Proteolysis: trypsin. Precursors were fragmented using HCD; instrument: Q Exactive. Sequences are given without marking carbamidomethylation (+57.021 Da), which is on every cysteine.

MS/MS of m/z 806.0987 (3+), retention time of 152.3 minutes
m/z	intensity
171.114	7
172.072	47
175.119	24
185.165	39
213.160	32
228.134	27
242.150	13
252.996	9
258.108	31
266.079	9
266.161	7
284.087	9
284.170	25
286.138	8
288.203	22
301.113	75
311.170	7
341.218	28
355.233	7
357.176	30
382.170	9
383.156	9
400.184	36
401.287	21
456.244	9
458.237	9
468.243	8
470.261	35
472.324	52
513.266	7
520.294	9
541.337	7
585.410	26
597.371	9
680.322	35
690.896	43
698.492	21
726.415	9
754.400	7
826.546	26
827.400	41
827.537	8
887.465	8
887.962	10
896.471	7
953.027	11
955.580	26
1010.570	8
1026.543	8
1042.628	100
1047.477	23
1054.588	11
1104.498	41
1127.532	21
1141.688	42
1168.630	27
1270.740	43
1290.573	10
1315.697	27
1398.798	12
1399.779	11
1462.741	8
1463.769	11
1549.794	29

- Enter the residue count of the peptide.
  Residues: 22.

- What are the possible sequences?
  #1 NGEVLLGALSFFNTNLETLVHK	99%

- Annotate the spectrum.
  284.170 -> y2, 597.371 -> y5, 726.415 -> y6, 1054.588 -> y9, 1168.630 -> y10, 1315.697 -> y11, 1462.741 -> y12, 1549.794 -> y13, 172.072 -> b2, 301.113 -> b3, 400.184 -> b4, 513.266 -> b5, 754.400 -> b8, 1463.769 -> b14, 266.161 -> y2-H2O, 887.465 -> y16-NH3++, 284.087 -> b3-NH3, 382.170 -> b4-H2O, 383.156 -> b4-NH3, 242.150 -> internal-LGA, 286.138 -> internal-GEV, 355.233 -> internal-LLGA, 357.176 -> internal-NLE, 887.962 -> y16-NH3++ 13C
Probable co-eluting peptide: IVQEVSEQLIALLR [z=2] - 175.119 -> y1, 213.160 -> b2, 288.203 -> y2, 341.218 -> b3, 401.287 -> y3, 470.261 -> b4, 472.324 -> y4, 585.410 -> y5, 698.492 -> y6, 826.546 -> y7, 1026.543 -> b9, 1042.628 -> y9, 1141.688 -> y10, 1270.740 -> y11, 1398.798 -> y12